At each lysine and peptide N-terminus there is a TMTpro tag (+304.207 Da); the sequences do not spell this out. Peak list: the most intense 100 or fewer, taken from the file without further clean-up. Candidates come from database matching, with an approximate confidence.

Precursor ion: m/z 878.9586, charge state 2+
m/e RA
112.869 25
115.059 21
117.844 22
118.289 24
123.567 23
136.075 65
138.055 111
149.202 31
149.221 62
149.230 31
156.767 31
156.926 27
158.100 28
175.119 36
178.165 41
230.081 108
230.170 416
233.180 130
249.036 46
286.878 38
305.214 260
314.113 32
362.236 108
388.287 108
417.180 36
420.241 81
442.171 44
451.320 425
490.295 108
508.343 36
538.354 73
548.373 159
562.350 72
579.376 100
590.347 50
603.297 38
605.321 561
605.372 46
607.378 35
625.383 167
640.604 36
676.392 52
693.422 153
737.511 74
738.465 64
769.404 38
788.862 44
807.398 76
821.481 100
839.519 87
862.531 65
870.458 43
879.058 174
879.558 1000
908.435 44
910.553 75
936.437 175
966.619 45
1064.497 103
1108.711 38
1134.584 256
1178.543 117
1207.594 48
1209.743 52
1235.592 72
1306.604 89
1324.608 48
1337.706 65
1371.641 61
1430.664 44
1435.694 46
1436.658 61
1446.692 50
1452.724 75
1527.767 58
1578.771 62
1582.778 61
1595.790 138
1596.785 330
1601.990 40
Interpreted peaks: y1 +K (451.320), y2 +Q (579.376), y3 +N (693.422), y4 +Q (821.481), b1 +G (362.236), b2 +Q (490.295), b3 +D (605.321), b4 +W(ox) (807.398), b5 +E (936.437), b6 +Q (1064.497), b7 +N (1178.543), b8 +Q (1306.604), y2-NH3 (562.350), y3-NH3 (676.392), y6-H2O (1134.584), intact tag (305.214)
Peptide call: GQDW(ox)EQNQK
Chance of being right: 0.90
Also possible: none close
PTMs: oxidation on W4
Molecular formula: C63[13C]14H119N17[15N]4O25
Calculated mass: 1755.9037 Da
Error: -0.6 ppm
Matched intensity: 34%
Cleavages seen: 8 of 8
Protein's organism: Mus musculus
Precursor neutral mass: 1755.903 Da
Order not shown by the fragments: none

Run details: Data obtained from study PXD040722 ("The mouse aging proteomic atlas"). The material is from Mus musculus. Sample details: strain: C57BL/6J; genotype: wild type; mixed in run: ages 6, 15, 24 and 30 months. Protease used: trypsin. For these measurements the instrument was Orbitrap Fusion Lumos.